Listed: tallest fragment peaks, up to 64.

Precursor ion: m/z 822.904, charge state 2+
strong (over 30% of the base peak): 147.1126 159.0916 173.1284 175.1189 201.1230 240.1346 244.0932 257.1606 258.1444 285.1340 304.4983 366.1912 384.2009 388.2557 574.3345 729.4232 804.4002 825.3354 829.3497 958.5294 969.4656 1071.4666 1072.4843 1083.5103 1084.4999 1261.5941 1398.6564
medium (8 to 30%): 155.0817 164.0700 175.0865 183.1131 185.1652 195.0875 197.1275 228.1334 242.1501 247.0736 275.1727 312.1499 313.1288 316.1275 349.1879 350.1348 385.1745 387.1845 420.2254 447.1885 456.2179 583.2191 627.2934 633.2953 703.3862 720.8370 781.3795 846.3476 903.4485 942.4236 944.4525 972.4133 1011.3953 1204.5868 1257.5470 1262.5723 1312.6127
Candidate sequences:
1. VFHGADSDIEWLQK - secure
Formula: C75H109N19O23 | Calculated mass: 1643.7944 Da | Matched intensity: 41% | Backbone bonds with an ion: 10 of 13 | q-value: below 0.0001 | Taxon: Homo sapiens | Neutral mass: 1643.793 Da
Fragment ions:
y1 147.1126
y2 275.1727
y3 388.2557
y4 574.3345
y5 703.3862
y10 1204.5868
y11 1261.5941
y12 1398.6564
b3 384.2009
b6 627.2934
b8 829.3497
b9 942.4236
b10 1071.4666
b11 1257.5470
y2-H2O 257.1606
y2-NH3 258.1444
b3-H2O 366.1912
GAD internal 244.0932
imm. W 159.0916

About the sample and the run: Sample organism: Homo sapiens. The sample: material: cells; extract: streptavidin pull-down of biotinylated proteins. The sample was digested using trypsin. The experiment used Q Exactive HF as its mass spectrometer. Multiply charged fragments may be listed at their singly charged m/z, since the data were charge-deconvoluted.